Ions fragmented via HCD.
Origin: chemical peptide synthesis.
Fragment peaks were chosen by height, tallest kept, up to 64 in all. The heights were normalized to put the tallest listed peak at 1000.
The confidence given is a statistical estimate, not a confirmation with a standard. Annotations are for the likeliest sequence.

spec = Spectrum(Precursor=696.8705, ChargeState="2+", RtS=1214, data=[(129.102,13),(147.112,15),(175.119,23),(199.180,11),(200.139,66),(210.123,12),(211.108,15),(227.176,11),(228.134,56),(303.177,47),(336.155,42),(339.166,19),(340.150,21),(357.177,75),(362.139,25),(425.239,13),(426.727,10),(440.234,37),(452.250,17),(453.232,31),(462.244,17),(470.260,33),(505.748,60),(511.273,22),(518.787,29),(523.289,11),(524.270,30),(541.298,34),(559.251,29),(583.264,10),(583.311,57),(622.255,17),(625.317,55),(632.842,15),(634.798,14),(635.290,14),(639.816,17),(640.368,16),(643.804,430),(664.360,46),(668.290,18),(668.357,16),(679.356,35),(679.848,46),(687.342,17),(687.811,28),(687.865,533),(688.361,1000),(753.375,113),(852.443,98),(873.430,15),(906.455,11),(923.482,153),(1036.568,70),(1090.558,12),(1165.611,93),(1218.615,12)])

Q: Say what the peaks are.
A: y1 +R at 175.119, y2 +Q at 303.177, y3 +H at 440.234, y4 +A at 511.273, y5 +N at 625.317, y6 +Q at 753.375, y7 +V at 852.443, y7^2 at 426.727, y8 +A at 923.482, y8^2 at 462.244, y9 +I at 1036.568, y9^2 at 518.787, y10 +E at 1165.611, y10^2 at 583.311, y11^2 +V at 632.842, b2 +QV at 228.134, b3 +E at 357.177, b4 +I at 470.260, b5 +A at 541.298, b6 +V at 640.368, b10 at 1090.558, b11 +Q at 1218.615, y8-17 at 906.455, b2-18 at 210.123, b2-17 at 211.108, b3-18 at 339.166, b3-17 at 340.150, b4-18 at 452.250, b4-17 at 453.232, b5-18 at 523.289, b5-17 at 524.270, a2 at 200.139, p-18^2 at 687.865, p-17^2 at 688.361

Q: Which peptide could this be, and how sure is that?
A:
* QVEIAVQNAHQR [99%]